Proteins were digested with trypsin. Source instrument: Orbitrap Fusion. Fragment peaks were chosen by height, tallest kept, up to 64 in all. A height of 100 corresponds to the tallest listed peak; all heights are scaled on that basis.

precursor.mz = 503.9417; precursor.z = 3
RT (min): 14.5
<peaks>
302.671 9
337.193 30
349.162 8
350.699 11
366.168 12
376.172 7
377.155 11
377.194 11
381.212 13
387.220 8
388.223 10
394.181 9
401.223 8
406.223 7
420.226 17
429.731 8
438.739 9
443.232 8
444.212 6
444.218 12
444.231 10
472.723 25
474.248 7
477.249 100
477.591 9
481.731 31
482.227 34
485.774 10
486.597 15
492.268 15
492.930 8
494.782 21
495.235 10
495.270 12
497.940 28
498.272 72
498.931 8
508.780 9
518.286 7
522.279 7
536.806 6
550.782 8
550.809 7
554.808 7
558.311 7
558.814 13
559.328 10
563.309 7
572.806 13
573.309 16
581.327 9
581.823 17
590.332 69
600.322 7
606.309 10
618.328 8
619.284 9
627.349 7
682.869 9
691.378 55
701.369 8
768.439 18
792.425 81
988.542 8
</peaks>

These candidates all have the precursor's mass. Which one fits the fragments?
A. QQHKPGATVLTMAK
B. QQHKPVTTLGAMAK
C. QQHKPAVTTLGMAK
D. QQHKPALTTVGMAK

Answer: B

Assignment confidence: confident, 99%
Labelled peaks:
y(5) 477.249
y(8) 792.425
p-NH3³⁺ 498.272
y(6) 590.332
y(7) 691.378
y(7)-H2O²⁺ 337.193
p-H2O³⁺ 497.940
y(10)²⁺ 494.782
y(4) 420.226
y(6)-NH3 573.309
b(11)-NH3²⁺ 572.806
b(6)-H2O²⁺ 350.699
b(3)-NH3 377.155
y(10)-H2O²⁺ 485.774
b(9)-NH3²⁺ 508.780
b(3) 394.181
b(11)²⁺ 581.327
y(13)-NH3²⁺ 682.869
y(10) 988.542
b(6)-NH3 701.369
b(7)-H2O²⁺ 401.223
y(12)²⁺ 627.349
b(4) 522.279
b(3)-H2O 376.172
b(10)-H2O²⁺ 536.806